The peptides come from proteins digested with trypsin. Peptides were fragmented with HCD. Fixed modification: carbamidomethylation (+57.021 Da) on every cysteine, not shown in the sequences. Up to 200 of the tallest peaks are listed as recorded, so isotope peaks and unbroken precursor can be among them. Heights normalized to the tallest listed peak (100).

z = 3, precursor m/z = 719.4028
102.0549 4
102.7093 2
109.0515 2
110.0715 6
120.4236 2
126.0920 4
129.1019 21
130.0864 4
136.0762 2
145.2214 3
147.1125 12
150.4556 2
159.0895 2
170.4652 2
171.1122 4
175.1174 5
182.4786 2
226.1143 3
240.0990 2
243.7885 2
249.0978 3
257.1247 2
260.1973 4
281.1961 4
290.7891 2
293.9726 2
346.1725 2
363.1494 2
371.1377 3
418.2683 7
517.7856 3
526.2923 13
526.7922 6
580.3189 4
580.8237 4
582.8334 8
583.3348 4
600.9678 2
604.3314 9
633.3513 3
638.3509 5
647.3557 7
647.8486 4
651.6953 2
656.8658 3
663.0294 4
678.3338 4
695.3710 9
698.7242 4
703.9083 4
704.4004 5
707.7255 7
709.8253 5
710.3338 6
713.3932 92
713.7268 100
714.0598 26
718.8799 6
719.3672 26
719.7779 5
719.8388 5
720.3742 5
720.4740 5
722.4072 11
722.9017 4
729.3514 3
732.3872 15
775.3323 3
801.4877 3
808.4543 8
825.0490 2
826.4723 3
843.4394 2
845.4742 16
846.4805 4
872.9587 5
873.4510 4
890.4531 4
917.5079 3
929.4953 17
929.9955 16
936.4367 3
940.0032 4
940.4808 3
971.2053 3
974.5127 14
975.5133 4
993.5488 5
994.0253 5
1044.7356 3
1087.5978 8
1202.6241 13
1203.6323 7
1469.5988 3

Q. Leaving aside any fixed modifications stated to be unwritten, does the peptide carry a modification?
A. Yes, the peptide bears acetylation on the N-terminus.

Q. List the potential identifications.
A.
* [Acetyl]-KKLEGDLKDLELQADSAIK [90%]

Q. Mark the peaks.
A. 147.1125 [y1], 260.1973 [y2], 418.2683 [y4], 604.3314 [y6], 732.3872 [y7], 845.4742 [y8], 974.5127 [y9], 1087.5978 [y10], 1202.6241 [y11], 722.4072 [y13(2+)], 872.9587 [y16(2+)], 929.4953 [y17(2+)], 993.5488 [y18(2+)], 171.1122 [b1], 713.3932 [b6], 826.4723 [b7], 129.1019 [y1-H2O], 130.0864 [y1-NH3], 656.8658 [y12-H2O(2+)], 281.1961 [b2-H2O], 695.3710 [b6-H2O], 808.4543 [b7-H2O], 526.2923 [b9-H2O(2+)], 582.8334 [b10-H2O(2+)], 647.3557 [b11-H2O(2+)], 647.8486 [b11-NH3(2+)], 703.9083 [b12-H2O(2+)], 704.4004 [b12-NH3(2+)], 940.0032 [b17-H2O(2+)], 940.4808 [b17-NH3(2+)], 102.0549 [imm E], 526.7922 [b9-H2O(2+) 13C], 583.3348 [b10-H2O(2+) 13C], 846.4805 [y8 13C], 929.9955 [y17(2+) 13C], 975.5133 [y9 13C], 1203.6323 [y11 13C]